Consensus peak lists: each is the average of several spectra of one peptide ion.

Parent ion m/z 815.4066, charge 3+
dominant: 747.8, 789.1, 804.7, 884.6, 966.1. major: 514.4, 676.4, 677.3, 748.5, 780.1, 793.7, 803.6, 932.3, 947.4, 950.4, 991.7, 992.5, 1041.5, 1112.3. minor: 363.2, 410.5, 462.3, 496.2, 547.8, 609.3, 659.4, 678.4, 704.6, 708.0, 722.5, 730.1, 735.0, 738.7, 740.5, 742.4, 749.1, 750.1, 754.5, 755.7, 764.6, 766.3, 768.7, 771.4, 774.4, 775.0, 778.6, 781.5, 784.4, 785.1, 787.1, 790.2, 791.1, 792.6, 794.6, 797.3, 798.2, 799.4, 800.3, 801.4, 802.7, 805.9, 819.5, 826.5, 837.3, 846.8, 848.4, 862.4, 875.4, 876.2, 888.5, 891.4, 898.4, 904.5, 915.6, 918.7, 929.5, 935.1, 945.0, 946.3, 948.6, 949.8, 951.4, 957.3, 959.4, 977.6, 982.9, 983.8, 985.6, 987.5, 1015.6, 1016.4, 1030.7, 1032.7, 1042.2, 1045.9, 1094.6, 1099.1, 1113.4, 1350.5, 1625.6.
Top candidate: EASLLYC[Carbamidomethyl]LPSTDFQPLFVSEK (confident)
PTMs: carbamidomethylation on C7
Theoretical neutral mass: 2443.1981 Da
Intensity explained: 39%
Protein's organism: Schizosaccharomyces pombe
Annotation:
mz,ion
363.2,y3 +SEK
462.3,y4 +V
609.3,y5 +F
722.5,y6 +L
819.5,y7 +P
947.4,y8 +Q
1094.6,y9 +F
547.8,y9^2
747.8,y13^2
804.7,y14^2 +L
884.6,y15^2 +C[Carbamidomethyl]
966.1,y16^2 +Y
514.4,b5
837.3,b7 +YC[Carbamidomethyl]
950.4,b8 +L
1350.5,b12
1625.6,b14 +FQ
862.4,b15^2 +P
918.7,b16^2 +L
991.7,b17^2 +F
1041.5,b18^2 +V
929.5,y8-18
496.2,b5-18
740.5,b13-18^2
1032.7,b18-18^2
948.6,y8+i
951.4,b8+i

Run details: The sample was taken from Schizosaccharomyces pombe. Fragmentation mode: CID. Fragments were measured at unit resolution, so match them within 0.5 m/z.